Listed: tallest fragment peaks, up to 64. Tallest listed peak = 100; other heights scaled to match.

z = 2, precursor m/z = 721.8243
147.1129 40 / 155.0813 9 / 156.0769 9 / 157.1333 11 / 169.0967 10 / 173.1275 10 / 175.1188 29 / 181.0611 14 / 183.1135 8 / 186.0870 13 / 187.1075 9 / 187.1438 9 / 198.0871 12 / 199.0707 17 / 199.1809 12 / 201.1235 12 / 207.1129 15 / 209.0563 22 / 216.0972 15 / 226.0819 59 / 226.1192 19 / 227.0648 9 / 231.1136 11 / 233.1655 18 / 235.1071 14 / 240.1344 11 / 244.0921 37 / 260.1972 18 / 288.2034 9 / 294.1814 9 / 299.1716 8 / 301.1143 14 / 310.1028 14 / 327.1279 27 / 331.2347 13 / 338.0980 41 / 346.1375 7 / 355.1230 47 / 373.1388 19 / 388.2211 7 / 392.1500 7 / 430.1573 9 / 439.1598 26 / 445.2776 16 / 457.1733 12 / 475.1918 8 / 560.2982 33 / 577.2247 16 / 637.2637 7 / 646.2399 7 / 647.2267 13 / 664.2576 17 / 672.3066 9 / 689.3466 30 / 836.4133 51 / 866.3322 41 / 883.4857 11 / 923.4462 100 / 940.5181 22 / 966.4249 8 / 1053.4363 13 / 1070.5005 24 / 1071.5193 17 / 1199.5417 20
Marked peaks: 147.1129 -> y1 +K, 260.1972 -> y2 +I, 331.2347 -> y3 +A, 445.2776 -> y4 +N, 560.2982 -> y5 +D, 689.3466 -> y6 +E, 836.4133 -> y7 +F, 923.4462 -> y8 +S, 1070.5005 -> y9 +F, 1199.5417 -> y10 +E, 244.0921 -> b2 +EN, 373.1388 -> b3 +E, 226.0819 -> b2-H2O, 227.0648 -> b2-NH3, 355.1230 -> b3-H2O, 866.3322 -> b7-NH3, 216.0972 -> a2, 186.0870 -> NA internal, 207.1129 -> FS-CO internal, 235.1071 -> FS internal, 299.1716 -> NAI internal, 301.1143 -> DNA internal, 430.1573 -> EDNA internal
Sequence: ENEFSFEDNAIK
Certainty: 0.99
Calculated mass: 1441.6361 Da
Mass error: -1.4 ppm
Intensity explained: 54%
Source protein: Chromodomain-helicase-DNA-binding protein 3 (CHD3, Q12873)
Protein's organism: Homo sapiens
Precursor neutral mass: 1441.634 Da
Order not shown by the fragments: E1-N2

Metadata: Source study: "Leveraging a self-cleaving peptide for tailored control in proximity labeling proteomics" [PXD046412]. This one is from Homo sapiens. Digestion protease: trypsin. Mass spectrometer: Q Exactive HF. Where isotope peaks gave a fragment's charge, it was converted to its singly charged m/z.